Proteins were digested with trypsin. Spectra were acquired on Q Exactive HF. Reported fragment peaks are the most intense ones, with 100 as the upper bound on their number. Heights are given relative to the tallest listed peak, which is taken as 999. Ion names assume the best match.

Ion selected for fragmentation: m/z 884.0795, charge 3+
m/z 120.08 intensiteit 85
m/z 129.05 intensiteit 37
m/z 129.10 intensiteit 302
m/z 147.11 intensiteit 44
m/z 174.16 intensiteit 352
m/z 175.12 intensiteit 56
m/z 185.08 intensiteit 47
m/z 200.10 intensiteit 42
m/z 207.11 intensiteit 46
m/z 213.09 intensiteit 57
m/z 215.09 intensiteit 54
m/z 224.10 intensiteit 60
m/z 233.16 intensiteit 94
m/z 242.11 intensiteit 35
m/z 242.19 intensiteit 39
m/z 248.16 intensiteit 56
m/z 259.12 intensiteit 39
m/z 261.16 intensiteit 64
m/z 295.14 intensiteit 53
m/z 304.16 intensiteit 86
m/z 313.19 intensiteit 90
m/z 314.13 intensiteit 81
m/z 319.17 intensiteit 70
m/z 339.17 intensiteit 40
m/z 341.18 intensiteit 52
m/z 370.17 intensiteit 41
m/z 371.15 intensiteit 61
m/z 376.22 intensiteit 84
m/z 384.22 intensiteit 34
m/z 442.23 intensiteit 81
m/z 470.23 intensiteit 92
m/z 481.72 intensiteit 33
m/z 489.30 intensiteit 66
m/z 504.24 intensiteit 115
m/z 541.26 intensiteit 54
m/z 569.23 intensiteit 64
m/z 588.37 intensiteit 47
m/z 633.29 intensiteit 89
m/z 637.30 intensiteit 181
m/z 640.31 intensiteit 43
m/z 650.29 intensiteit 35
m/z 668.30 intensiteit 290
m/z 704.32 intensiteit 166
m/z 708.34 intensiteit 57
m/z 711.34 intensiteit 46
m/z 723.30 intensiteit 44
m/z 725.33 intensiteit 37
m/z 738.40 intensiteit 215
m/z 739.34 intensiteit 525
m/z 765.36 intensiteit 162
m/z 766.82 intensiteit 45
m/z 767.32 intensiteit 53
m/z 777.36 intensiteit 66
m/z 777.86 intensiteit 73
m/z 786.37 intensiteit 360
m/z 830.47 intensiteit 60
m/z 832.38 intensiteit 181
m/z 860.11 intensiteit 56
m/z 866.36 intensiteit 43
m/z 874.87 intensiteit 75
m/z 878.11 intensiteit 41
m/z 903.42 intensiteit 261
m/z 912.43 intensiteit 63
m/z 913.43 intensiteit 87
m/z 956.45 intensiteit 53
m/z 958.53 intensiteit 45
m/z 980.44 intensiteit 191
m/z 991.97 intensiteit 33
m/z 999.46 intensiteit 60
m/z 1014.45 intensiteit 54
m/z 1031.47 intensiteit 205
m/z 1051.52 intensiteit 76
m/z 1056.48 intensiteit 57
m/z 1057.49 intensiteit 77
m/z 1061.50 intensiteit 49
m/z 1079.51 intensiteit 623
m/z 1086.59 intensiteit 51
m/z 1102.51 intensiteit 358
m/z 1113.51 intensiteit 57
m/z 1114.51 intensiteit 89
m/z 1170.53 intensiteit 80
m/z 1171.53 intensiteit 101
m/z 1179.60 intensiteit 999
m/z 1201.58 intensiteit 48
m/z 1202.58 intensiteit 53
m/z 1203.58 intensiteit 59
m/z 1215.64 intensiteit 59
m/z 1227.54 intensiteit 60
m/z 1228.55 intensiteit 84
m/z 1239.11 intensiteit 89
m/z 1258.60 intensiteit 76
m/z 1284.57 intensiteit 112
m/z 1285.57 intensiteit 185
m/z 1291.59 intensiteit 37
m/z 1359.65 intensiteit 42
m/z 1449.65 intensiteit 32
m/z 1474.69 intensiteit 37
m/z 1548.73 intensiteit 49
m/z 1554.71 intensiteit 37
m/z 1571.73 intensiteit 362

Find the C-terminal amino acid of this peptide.
Arginine [R].

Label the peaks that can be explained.
y1 at 175.12, y2 at 304.16, y4 at 504.24, y5 at 633.29, y6 at 704.32, y7 at 832.38, y8 at 903.42, y9 at 1031.47, y10 at 1102.51, y11 at 1201.58, y12 at 1258.60, y13 at 1359.65, y14 at 1474.69, y15 at 1571.73, y15++ at 786.37, y19++ at 956.45, y20++ at 991.97, b6 at 569.23, b7 at 668.30, b8 at 739.34, b8++ at 370.17, b11 at 980.44, b12 at 1079.51, b14 at 1291.59, b16 at 1449.65, b16++ at 725.33, b17 at 1548.73, y9-NH3 at 1014.45, y15-NH3 at 1554.71, y15-H2O++ at 777.36, y15-NH3++ at 777.86, b7-H2O at 650.29, b11-H2O++ at 481.72, b12-H2O at 1061.50, a7 at 640.31, a8 at 711.34, a12 at 1051.52, int(AQ) at 200.10, int(PD) at 213.09, int(PSG-H2O) at 224.10, int(PSG) at 242.11, int(PDT) at 314.13, int(PSGV) at 341.18, int(PDTG) at 371.15, int(PDTGV) at 470.23, int(PDTGVA) at 541.26, y11 isotope at 1202.58, y11 2nd isotope at 1203.58

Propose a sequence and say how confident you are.
HSGDTAVAPSGVPDTGVAQAQAEAEER
Probability correct: 99%
Probably co-isolated: FSSC(cam)GGGGGSFGAGGGFGSR, 2+, precursor 883.37. Ions: y3 at 319.17, y7 at 637.30, y8 at 708.34, y9 at 765.36, y10 at 912.43, y11 at 999.46, y12 at 1056.48, y13 at 1113.51, y14 at 1170.53, y15 at 1227.54, y16 at 1284.57